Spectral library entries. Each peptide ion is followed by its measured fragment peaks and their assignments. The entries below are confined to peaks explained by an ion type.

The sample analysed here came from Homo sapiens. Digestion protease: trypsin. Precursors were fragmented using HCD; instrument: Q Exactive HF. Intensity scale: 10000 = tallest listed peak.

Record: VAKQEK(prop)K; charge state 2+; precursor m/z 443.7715
[
72.082:9296 imm V
84.082:3467 imm K-NH3
129.103:9062 y1-H2O+
130.086:781 y1-NH3+
143.118:4217 a2+
147.113:1703 y1+
171.113:2162 b2+
200.140:1709 int. AK
258.108:296 int. QE
299.207:333 b3+
314.208:10000 y2-NH3+
331.235:3178 y2+
350.203:1409 y5-NH3++
358.719:5496 y5++
385.726:492 y6-NH3++
394.238:7016 y6++
434.763:292 parent-H2O++
435.261:721 parent-NH3++
457.238:291 int. AKQE
460.277:1309 y3+
556.308:353 b5+
570.327:1903 y4-H2O+
571.313:1924 y4-NH3+
588.335:3691 y4+
716.430:3121 y5+
740.425:430 b6+
787.464:1788 y6+
]
Confidence: 90%

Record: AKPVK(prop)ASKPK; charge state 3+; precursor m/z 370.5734
[
84.082:2343 imm K-NH3
101.108:171 imm K
129.103:10000 y1-H2O+
130.087:214 y1-NH3+
147.114:720 y1+
183.113:316 b2-NH3+
200.140:698 b2+
226.156:435 y2-H2O+
244.167:1681 y2+
287.173:107 int. ASK
290.698:133 b5++
304.197:270 y8+++
343.199:265 int. K(prop)AS
357.731:316 y6++
372.262:175 y3+
381.251:797 int. PVK(prop)
407.265:354 y7++
446.784:484 y8-H2O++
452.286:318 int. PVK(prop)A
455.791:3469 y8++
459.294:475 y4+
471.297:205 int. K(prop)ASK
512.321:179 y5-H2O+
519.838:181 y9++
530.332:1251 y5+
539.321:147 int. PVK(prop)AS
667.416:237 int. PVK(prop)ASK
696.441:123 y6-H2O+
714.454:1520 y6+
813.518:481 y7+
]
Confidence: 90%

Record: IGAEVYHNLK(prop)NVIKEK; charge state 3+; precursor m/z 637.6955
[
143.119:615 a2+
147.114:293 y1+
171.113:2874 b2+
201.088:496 int. AE
242.150:615 b3+
242.187:419 int. IK
258.112:934 int. GAE
276.156:1168 y2+
300.156:352 int. AEV
301.129:588 int. YH
343.200:331 a4+
371.193:311 b4+
386.240:310 y3-H2O+
404.251:2073 y3+
415.175:269 int. YHN
517.335:1071 y4+
616.405:453 y5+
639.882:1768 y10++
721.415:1840 y11++
730.448:1187 y6+
762.426:313 y12-NH3++
770.945:1367 y12++
835.469:1744 y13++
870.989:2450 y14++
884.435:470 b8+
890.493:745 y15-H2O++
890.987:1548 y15-NH3++
899.498:10000 y15++
914.570:1080 y7+
997.503:337 b9+
1027.655:656 y8+
1124.677:254 y9-NH3+
1141.701:1865 y9+
1278.764:1049 y10+
1394.749:784 b12+
]
Confidence: 90%

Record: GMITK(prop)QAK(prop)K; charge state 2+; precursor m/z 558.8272
[
84.082:2371 imm K-NH3
86.097:10000 imm L/I
104.054:325 imm M
129.103:917 y1-H2O+
130.087:1038 y1-NH3+
147.113:2123 y1+
161.075:2859 a2+
187.145:859 int. IT-CO
189.070:2571 b2+
215.140:782 int. IT
256.167:405 int. AK(prop)
286.177:663 int. TK(prop)
302.154:754 b3+
313.187:441 int. K(prop)Q
331.235:1978 y2+
384.226:671 int. K(prop)QA
402.272:1870 y3+
403.206:402 b4+
408.254:1648 y6++
414.237:648 int. TK(prop)Q
455.789:346 y7-H2O++
464.797:527 y7++
512.323:889 y4-H2O+
513.305:1283 y4-NH3+
530.333:2213 y4+
714.455:2893 y5+
797.488:335 y6-H2O+
815.501:7456 y6+
928.588:2769 y7+
]
Confidence: 90%